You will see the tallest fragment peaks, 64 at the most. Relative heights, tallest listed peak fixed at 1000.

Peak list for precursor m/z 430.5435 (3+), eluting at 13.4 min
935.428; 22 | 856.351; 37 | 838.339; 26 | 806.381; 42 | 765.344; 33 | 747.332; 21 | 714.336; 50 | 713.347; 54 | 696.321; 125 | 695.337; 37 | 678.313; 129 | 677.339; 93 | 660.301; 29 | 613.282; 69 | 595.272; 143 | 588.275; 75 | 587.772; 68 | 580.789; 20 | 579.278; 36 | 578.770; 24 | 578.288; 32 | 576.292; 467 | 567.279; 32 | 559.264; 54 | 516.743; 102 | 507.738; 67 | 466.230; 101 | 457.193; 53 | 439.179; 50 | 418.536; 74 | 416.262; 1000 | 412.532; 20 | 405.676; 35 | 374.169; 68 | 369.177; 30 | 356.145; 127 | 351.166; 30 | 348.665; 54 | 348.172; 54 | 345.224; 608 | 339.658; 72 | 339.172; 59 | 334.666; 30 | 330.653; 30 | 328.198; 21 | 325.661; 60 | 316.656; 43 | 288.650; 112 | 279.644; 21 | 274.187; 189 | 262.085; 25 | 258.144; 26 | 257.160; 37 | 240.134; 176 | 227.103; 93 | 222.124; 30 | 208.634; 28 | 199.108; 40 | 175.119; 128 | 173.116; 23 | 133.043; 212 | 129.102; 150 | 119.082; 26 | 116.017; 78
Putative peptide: EKPEETC(cam)AAVR
How sure: 0.99
Formula: C52H88N16O20S
Monoisotopic mass: 1288.6082 Da
Matched intensity: 75%
Observed mass: 1288.609 Da
Fragment ions: 133.043 imm(C(cam)), 173.116 y3^2+, 175.119 y1, 199.108 internal-PE-CO, 208.634 y4^2+, 227.103 internal-PE, 240.134 b2-H2O, 257.160 y2-NH3, 258.144 b2, 262.085 internal-TC(cam), 274.187 y2, 288.650 y5^2+, 328.198 y3-NH3, 339.172 y6^2+, 345.224 y3, 348.665 b6-H2O^2+, 356.145 internal-PEE, 416.262 y4, 457.193 internal-PEET, 466.230 b4-H2O, 507.738 y9-H2O^2+, 516.743 y9^2+, 559.264 y5-NH3, 576.292 y5, 580.789 y10^2+, 595.272 b5-H2O, 613.282 b5, 677.339 y6, 696.321 b6-H2O, 714.336 b6, 806.381 y7, 856.351 b7-H2O, 935.428 y8

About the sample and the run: Conditions of this sample: run type: standard. Ion dissociation was performed by HCD. Origin: chemical peptide synthesis.